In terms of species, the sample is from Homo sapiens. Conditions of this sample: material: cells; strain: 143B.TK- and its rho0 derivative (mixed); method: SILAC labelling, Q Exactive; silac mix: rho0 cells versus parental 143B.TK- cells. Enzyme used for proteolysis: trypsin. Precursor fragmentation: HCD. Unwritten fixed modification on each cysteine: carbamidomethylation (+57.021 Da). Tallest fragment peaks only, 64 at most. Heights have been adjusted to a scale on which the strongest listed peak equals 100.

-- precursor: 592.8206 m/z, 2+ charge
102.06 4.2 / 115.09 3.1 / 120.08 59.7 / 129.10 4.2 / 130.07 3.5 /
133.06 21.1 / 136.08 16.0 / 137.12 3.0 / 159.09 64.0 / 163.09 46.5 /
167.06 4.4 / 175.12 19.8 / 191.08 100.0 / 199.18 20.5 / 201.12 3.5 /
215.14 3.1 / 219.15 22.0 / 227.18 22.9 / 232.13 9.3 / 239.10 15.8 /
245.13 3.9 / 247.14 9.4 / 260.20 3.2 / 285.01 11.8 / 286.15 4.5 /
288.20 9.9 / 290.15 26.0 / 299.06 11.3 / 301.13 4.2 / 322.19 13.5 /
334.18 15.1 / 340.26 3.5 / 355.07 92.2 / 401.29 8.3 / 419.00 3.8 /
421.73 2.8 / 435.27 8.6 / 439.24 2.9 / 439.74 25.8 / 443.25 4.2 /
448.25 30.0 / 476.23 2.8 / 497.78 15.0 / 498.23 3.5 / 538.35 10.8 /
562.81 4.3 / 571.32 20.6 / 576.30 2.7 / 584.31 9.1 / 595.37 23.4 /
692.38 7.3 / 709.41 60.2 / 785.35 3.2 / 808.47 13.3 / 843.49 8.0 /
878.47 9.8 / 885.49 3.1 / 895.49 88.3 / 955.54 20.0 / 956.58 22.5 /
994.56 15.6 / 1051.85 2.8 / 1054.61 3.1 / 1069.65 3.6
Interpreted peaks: 175.12: y1, 288.20: y2, 401.29: y3, 538.35: y4, 595.37: y5, 709.41: y6, 895.49: y7, 448.25: y7++, 994.56: y8, 497.78: y8++, 191.08: b1, 290.15: b2, 476.23: b3, 692.38: y6-NH3, 878.47: y7-NH3, 439.74: y7-NH3++, 163.09: a1, 584.31: parent-NH3++, 199.18: LL-CO internal, 227.18: LL internal, 286.15: VW internal, 301.13: WN internal, 120.08: Imm-F, 159.09: Imm-W
Putative peptide: (+43.01)-FVWNGHLLR
Estimated confidence: 99%
Modified residues: carbamylation on the N-terminus | Error: +1.3 ppm | Share of listed intensity explained: 63% | Cleavages seen: 8 of 8 | Taxon: Homo sapiens | Measured neutral mass: 1183.627 Da